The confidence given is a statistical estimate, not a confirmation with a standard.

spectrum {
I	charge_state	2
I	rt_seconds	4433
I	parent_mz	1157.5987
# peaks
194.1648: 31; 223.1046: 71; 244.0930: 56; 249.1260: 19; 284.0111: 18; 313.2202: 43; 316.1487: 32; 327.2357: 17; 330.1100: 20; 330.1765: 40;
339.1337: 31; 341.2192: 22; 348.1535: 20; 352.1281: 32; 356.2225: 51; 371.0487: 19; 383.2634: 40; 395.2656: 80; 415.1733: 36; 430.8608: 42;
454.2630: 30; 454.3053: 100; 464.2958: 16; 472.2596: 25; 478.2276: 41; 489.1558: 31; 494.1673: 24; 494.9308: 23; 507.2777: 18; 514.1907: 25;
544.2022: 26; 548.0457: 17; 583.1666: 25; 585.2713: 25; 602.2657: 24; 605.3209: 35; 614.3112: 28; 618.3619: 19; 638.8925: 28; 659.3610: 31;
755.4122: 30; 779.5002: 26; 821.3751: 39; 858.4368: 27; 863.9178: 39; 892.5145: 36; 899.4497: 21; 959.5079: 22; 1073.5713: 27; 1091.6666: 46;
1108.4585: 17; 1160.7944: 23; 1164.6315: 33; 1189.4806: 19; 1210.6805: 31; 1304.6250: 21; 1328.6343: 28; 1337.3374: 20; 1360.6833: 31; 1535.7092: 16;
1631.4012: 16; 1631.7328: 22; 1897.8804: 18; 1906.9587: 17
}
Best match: VAGLLVLNYSHDYNHWLATK - low, 60%
Observed mass: 2313.183 Da
Peak labels:
b(4)	341.2192
b(5)	454.3053
y(5)	618.3619
y(6)	755.4122
y(13)-NH3	1631.7328

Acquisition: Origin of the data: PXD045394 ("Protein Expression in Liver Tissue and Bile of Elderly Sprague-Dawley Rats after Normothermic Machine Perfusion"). Taxonomy: Rattus norvegicus. Recorded for this sample: strain: Sprague-Dawley; material: liver tissue. The peptides come from proteins digested with trypsin. The data come from impact II.